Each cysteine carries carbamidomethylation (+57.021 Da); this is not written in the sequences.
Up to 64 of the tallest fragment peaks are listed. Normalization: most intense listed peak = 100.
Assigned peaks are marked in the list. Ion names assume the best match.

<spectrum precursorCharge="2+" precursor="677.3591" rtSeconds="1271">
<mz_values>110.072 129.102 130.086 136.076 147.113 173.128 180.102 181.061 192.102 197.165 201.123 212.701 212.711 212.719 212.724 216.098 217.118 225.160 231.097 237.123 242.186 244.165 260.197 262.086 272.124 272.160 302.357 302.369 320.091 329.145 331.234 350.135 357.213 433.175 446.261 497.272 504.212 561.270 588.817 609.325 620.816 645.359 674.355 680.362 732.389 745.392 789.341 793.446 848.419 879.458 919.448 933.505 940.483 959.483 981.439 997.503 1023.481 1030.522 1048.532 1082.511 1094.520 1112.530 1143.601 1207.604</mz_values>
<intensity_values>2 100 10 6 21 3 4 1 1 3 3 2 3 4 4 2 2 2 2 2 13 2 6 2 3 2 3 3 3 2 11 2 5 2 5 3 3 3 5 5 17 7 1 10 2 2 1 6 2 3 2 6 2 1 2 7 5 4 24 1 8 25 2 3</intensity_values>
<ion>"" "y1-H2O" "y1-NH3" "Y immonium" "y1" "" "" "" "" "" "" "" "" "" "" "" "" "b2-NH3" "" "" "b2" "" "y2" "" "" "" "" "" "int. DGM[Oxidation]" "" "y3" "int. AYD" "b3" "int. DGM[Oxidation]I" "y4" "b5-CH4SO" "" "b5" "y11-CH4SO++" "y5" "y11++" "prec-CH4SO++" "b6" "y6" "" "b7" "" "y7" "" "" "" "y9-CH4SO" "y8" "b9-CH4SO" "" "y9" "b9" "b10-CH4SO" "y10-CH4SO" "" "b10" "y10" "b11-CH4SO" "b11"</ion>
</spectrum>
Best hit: IKDGM[Oxidation]IAYDALK
Estimated probability: 99%
Modifications: oxidation on M5; Formula: C60H100N14O19S; Monoisotopic mass: 1352.7010 Da; Share of listed intensity explained: 82%; Backbone bonds with an ion: 11 of 11; Measured neutral mass: 1352.704 Da; Stretches of unproven order: none

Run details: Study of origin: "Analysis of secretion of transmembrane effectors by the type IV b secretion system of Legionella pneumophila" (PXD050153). Taxonomy: Legionella pneumophila. Enzymatic digestion was performed using trypsin. Measured on Q Exactive (HCD).